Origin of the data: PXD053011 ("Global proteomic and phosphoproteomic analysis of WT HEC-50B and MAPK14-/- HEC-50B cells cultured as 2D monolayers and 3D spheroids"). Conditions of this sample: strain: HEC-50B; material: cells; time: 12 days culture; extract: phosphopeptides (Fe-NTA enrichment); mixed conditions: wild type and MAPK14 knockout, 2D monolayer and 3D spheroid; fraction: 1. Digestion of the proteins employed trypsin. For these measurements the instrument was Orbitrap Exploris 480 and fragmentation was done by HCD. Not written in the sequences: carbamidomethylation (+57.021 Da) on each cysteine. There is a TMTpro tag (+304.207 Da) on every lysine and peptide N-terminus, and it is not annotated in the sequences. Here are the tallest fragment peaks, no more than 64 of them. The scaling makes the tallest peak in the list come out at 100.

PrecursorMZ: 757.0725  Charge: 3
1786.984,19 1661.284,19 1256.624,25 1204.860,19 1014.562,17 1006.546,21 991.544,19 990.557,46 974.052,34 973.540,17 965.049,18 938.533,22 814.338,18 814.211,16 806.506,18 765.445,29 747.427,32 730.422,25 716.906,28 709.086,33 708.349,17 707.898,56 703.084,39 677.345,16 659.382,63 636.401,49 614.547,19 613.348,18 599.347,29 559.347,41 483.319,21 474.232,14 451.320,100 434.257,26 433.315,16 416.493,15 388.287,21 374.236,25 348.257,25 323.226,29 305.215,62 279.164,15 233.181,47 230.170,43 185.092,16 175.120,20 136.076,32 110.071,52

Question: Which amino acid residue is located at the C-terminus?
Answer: K = lysine.

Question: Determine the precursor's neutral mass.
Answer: The neutral mass is 2268.196 Da, from (m/z − 1.00728) × 3.

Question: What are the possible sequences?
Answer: EVKM(+15.99)S(+79.97)PQEGQK (confidence 0.99)

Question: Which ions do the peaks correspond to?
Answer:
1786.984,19 [n/a] 1661.284,19 [n/a] 1256.624,25 [n/a] 1204.860,19 [n/a] 1014.562,17 [n/a] 1006.546,21 [n/a] 991.544,19 [n/a] 990.557,46 [y6+] 974.052,34 [n/a] 973.540,17 [n/a] 965.049,18 [n/a] 938.533,22 [n/a] 814.338,18 [n/a] 814.211,16 [n/a] 806.506,18 [n/a] 765.445,29 [y4+] 747.427,32 [y4-H2O+] 730.422,25 [n/a] 716.906,28 [n/a] 709.086,33 [n/a] 708.349,17 [n/a] 707.898,56 [n/a] 703.084,39 [n/a] 677.345,16 [n/a] 659.382,63 [n/a] 636.401,49 [y3+] 614.547,19 [n/a] 613.348,18 [n/a] 599.347,29 [n/a] 559.347,41 [n/a] 483.319,21 [b3++] 474.232,14 [n/a] 451.320,100 [y1+] 434.257,26 [b1+] 433.315,16 [n/a] 416.493,15 [n/a] 388.287,21 [n/a] 374.236,25 [n/a] 348.257,25 [n/a] 323.226,29 [n/a] 305.215,62 [whole tag] 279.164,15 [n/a] 233.181,47 [n/a] 230.170,43 [n/a] 185.092,16 [n/a] 175.120,20 [n/a] 136.076,32 [n/a] 110.071,52 [n/a]

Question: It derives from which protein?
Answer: E3 ubiquitin-protein ligase TRIM22 (TRIM22, Q8IYM9), residues 83 to 93.

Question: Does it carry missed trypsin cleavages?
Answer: Missed sites: 1, after K3.

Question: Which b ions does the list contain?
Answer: b1 and b3.